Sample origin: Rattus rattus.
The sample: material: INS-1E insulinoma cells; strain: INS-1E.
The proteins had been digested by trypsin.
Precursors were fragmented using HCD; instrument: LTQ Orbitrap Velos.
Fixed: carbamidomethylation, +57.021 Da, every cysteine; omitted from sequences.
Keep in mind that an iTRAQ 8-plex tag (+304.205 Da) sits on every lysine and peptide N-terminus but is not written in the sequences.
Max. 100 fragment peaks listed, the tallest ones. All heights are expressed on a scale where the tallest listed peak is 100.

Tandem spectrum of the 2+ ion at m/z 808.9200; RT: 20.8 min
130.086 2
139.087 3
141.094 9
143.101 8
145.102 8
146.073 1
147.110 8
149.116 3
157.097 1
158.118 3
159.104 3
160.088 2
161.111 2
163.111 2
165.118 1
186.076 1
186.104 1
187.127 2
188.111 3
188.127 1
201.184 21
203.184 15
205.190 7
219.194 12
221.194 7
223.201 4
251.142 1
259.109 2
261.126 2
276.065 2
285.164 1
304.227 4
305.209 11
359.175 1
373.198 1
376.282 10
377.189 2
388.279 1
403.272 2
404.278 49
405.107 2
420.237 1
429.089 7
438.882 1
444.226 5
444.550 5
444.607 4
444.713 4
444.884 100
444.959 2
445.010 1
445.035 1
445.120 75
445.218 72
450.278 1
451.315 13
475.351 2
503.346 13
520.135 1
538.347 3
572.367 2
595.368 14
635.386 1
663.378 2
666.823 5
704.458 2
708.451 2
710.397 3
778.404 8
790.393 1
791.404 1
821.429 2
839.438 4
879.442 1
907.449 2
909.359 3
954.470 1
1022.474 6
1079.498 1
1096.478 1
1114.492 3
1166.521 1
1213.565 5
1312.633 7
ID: VVCDEN[Deamidated]GSK
Probability correct: 99%
PTMs: deamidation on N6
Formula: C53[13C]14H113N17[15N]2O24S
Mass error: -5.1 ppm
Matched intensity: 26%
Backbone bonds with an ion: 8 of 8
Order not fixed by the main ion series: none
Ions assigned: 451.315 [y(1)]; 538.347 [y(2)]; 595.368 [y(3)]; 710.397 [y(4)]; 839.438 [y(5)]; 954.470 [y(6)]; 1114.492 [y(7)]; 1213.565 [y(8)]; 404.278 [b(1)]; 503.346 [b(2)]; 663.378 [b(3)]; 778.404 [b(4)]; 907.449 [b(5)]; 1022.474 [b(6)]; 1079.498 [b(7)]; 1166.521 [b(8)]; 821.429 [y(5)-H2O]; 1096.478 [y(7)-H2O]; 376.282 [a(1)]; 475.351 [a(2)]; 635.386 [a(3)]; 879.442 [a(5)]; 405.107 [int CDE]; 520.135 [int CDEN[Deamidated]]; 305.209 [whole tag]